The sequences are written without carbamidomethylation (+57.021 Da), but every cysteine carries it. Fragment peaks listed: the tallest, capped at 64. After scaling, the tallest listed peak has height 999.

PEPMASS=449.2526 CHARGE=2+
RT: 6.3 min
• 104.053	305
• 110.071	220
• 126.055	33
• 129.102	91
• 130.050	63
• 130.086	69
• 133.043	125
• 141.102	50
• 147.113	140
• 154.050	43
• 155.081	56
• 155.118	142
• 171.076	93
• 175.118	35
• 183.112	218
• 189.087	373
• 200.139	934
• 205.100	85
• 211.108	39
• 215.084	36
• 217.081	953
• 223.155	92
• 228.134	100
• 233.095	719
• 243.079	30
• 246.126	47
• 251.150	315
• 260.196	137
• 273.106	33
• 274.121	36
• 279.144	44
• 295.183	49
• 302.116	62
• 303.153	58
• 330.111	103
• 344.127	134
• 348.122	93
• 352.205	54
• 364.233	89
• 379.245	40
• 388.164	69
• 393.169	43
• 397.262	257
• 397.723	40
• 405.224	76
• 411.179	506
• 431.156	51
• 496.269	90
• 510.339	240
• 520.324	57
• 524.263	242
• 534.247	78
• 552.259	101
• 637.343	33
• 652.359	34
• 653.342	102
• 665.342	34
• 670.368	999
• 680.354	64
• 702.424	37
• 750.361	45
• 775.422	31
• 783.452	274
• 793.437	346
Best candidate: NLCLHLK (99%)
Modified residues: only the fixed ones | Elemental formula: C39H68N12O10S | Precursor mass error: +0.5 ppm | Observed mass: 896.491 Da
Ion assignments: 110.071 = immonium H; 129.102 = y1-H2O; 130.086 = y1-NH3; 133.043 = immonium C(cam); 147.113 = y1; 200.139 = a2; 211.108 = b2-NH3; 228.134 = b2; 260.196 = y2; 364.233 = int. LHL; 379.245 = y3-H2O; 388.164 = b3; 411.179 = int. CLH; 510.339 = y4; 524.263 = int. LCLH; 653.342 = y5-NH3; 670.368 = y5; 783.452 = y6

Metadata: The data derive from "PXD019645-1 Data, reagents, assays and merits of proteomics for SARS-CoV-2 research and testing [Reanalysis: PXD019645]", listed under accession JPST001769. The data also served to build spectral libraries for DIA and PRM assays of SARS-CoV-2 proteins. The peptides come from proteins digested with trypsin. Source instrument: Orbitrap Fusion Lumos.